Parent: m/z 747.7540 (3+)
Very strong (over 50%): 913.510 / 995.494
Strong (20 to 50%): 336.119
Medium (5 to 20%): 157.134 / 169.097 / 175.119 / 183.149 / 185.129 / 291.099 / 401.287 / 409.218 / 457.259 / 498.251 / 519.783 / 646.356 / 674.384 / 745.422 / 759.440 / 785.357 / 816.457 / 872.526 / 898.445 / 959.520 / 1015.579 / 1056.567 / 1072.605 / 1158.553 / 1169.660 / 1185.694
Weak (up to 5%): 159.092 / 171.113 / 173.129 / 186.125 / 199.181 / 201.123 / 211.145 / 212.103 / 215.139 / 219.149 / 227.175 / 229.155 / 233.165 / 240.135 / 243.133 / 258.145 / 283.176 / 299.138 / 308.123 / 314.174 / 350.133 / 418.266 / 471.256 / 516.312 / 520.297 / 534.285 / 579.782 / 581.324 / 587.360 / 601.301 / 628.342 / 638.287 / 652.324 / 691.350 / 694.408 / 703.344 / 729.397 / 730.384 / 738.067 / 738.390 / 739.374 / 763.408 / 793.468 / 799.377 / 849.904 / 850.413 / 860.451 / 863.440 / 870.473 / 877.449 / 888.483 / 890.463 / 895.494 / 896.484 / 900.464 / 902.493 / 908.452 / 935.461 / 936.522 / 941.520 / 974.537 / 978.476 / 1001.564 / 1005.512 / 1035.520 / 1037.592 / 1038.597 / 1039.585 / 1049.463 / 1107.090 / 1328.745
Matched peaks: y1 +R 175.119; y3 +LL 401.287; y4 +D 516.312; y6 +SA 674.384; y7 +A 745.422; y8 +A 816.457; y9 +P 913.510; y9^2 457.259; y10 +E[Methyl] 1056.567; y11 +L 1169.660; b2 +AI 185.129; b3 +E 314.174; b8 860.451; b9 +V 959.520; b10 +I 1072.605; b11 +L 1185.694; b12 +E[Methyl] 1328.745; y9-H2O 895.494; y9-NH3 896.484; y10-H2O^2 519.783; b9-H2O^2 471.256; a2 157.134; int PA 169.097; int TV-CO 173.129; int GK 186.125; int IL-CO 199.181; int TV 201.123; int IE-CO 215.139; int IL 227.175; int PAA 240.135; int IE 243.133; int PGK 283.176; int PGKYTV 646.356
Top candidate: AIEPGKYTVILE[Methyl]PAASADLLR
Estimated confidence: 0.90
Modifications: methylation on E12 | Molecular formula: C102H169N25O31 | Cleavages seen: 13 of 20 | Neutral mass: 2240.240 Da | Residues whose order the peaks leave open: A1-I2, P4-T8, S16-A17

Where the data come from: The sample derives from Maribacter sp. MAR_2009_72. Recorded for this sample: strain: MAR_2009_72 (DSM 29384); material: cells; medium: HaHa_100V with 0.3 g/L casamino acids; treatment: galactose; dose: 2 g/L; time: harvest at OD600 0.25. Protein digestion was performed with trypsin. Measured on Q Exactive HF (HCD).